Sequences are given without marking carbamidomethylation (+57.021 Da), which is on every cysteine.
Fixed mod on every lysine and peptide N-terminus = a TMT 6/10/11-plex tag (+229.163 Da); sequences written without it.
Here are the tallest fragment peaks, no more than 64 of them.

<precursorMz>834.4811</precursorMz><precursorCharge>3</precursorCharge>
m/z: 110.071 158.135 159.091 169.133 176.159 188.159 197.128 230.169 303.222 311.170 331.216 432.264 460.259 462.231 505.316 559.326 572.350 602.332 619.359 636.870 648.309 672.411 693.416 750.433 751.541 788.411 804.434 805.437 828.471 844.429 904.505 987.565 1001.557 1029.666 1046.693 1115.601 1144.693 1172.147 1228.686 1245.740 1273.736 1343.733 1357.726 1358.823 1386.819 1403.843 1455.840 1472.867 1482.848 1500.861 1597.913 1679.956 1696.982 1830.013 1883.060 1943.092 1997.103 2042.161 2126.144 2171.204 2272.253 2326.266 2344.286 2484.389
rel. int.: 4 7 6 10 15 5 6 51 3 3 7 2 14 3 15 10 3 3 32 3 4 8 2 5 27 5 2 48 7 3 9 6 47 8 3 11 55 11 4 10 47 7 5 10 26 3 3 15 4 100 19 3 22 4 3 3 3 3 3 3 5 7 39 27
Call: TEVIKDELNPVWNEK, near certain, 99%
Molecular formula: C105[13C]12H188N23[15N]3O33
Monoisotopic mass: 2500.4146 Da
Error: +2.8 ppm
Intensity explained: 77%
Cleavages seen: 14 of 14
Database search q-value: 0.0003
Protein match: C2 domain-containing protein (NEMVEDRAFT_v1g212291, A7SHB9)
Protein's organism: Nematostella vectensis
Order not fixed by the main ion series: none
Fragment ions:
mz,ion
159.091,imm(W)
169.133,internal PV-CO
197.128,internal PV
230.169,whole tag
303.222,a1
311.170,internal NPV
331.216,b1
432.264,a2
460.259,b2
505.316,y2
559.326,b3
602.332,y3-NH3
619.359,y3
672.411,b4
788.411,y4-NH3
805.437,y4
828.471,prec-H2O^3
904.505,y5
1001.557,y6
1029.666,b5
1115.601,y7
1144.693,b6
1228.686,y8
1245.740,a7
1273.736,b7
1357.726,y9
1358.823,a8
1386.819,b8
1472.867,a9
1482.848,b9-H2O
1500.861,b9
1597.913,b10
1679.956,b11-NH3
1696.982,b11
1830.013,y11
1883.060,b12
1943.092,y12
1997.103,b13
2042.161,y13
2126.144,b14
2171.204,y14

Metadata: Material from Nematostella vectensis was analysed. Digestion: trypsin. Data acquired on Q Exactive.